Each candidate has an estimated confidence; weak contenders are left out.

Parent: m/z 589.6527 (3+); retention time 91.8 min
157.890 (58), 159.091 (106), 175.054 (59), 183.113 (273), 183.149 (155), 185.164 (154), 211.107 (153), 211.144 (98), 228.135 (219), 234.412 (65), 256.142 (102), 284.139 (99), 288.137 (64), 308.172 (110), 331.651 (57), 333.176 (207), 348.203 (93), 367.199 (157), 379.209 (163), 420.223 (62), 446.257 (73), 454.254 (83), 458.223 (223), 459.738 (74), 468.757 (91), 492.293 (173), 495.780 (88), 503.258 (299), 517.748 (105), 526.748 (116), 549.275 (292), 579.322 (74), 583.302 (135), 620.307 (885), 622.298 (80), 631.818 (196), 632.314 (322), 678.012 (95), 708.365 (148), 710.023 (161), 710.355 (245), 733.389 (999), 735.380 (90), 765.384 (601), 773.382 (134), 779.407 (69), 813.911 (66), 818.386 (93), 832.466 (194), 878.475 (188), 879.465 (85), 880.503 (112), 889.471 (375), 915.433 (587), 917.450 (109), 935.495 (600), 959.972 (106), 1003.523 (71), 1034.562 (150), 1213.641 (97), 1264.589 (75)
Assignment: VAHALSEGLGVIACIGEK, 0.99
Mods: none; Chemical formula: C77H131N21O24S; Monoisotopic mass: 1765.9397 Da; Precursor error: -1.9 ppm; Matched intensity: 51%; Bonds covered: 13 of 17; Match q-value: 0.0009; Measured neutral mass: 1765.936 Da
Ion assignments: 175.05 (int(AC)), 228.14 (int(GLG)), 288.14 (int(IAC)), 308.17 (b3), 333.18 (y3), 367.20 (y7 2+), 379.21 (b4), 446.26 (y4), 492.29 (b5), 549.28 (y5), 579.32 (b6), 620.31 (y6), 708.37 (b7), 733.39 (y7), 765.38 (b8), 832.47 (y8), 878.48 (b9), 889.47 (y9), 935.50 (b10), 1034.56 (b11)

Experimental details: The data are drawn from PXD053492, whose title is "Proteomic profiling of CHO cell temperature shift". The specimen is from Cricetulus griseus. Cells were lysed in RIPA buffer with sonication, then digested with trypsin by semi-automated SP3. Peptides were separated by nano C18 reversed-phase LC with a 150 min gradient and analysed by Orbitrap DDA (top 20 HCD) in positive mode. Recorded for this sample: strain: CHO-K1 (monoclonal antibody producing); material: cells; medium: SFM-II; treatment: 37 °C (no shift). Cleavage enzyme: trypsin. Measured on Orbitrap Eclipse (HCD).